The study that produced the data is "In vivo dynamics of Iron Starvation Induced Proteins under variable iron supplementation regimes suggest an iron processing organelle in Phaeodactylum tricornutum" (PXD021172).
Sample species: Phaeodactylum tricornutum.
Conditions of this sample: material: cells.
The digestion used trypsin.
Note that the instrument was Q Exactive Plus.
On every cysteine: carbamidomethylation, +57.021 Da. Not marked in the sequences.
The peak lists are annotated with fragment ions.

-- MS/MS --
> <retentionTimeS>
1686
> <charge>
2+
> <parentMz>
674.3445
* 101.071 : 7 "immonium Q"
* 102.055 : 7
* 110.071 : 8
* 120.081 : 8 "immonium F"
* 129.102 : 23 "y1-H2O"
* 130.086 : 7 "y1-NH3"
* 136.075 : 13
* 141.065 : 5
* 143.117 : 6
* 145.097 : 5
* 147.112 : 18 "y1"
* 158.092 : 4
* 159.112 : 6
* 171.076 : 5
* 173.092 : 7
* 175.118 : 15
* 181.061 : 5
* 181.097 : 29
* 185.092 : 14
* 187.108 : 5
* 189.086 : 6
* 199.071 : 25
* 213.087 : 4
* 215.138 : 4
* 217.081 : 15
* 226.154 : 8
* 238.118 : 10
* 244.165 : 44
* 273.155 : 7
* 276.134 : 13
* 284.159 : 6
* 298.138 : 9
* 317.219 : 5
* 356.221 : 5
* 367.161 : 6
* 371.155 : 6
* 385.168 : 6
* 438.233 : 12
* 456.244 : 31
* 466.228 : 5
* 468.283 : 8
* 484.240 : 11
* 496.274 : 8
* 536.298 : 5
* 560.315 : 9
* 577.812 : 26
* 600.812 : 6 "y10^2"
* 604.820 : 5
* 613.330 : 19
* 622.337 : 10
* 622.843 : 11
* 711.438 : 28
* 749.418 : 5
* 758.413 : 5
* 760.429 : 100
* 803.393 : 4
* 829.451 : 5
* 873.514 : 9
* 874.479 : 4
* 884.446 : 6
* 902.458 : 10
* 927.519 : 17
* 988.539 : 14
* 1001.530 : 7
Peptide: FPGQLNCDLRK
Confidence: 60%
Other possibilities: another sequence or form - 40%